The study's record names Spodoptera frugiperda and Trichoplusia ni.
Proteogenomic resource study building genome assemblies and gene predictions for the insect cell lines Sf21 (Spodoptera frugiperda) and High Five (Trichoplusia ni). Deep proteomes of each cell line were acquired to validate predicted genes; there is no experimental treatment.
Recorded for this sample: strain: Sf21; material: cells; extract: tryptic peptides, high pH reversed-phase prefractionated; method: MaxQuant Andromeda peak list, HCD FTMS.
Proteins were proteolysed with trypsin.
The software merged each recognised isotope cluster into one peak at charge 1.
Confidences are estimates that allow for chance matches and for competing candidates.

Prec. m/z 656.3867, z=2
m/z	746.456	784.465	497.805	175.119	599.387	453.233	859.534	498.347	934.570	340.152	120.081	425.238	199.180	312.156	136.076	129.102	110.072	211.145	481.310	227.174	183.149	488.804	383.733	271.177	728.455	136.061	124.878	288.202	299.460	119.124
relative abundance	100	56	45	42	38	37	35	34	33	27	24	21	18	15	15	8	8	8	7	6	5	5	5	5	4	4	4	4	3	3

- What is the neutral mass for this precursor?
  1310.759 Da, obtained as 2 × (m/z − 1.00728).

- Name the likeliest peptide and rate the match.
  #1 (pyro)-QDILLFTPILR	0.99

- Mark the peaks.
  746.456 = y6+ | 175.119 = y1+ | 599.387 = y5+ | 453.233 = b4+ | 859.534 = y7+ | 340.152 = b3+ | 120.081 = immonium F | 425.238 = a4+ | 199.180 = internal IL-CO | 312.156 = a3+ | 211.145 = internal PI | 481.310 = y4-NH3+ | 227.174 = internal IL | 183.149 = internal PI-CO | 271.177 = y2-NH3+ | 728.455 = y6-H2O+ | 288.202 = y2+

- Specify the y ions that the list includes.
  y1, y2, y5, y6 and y7.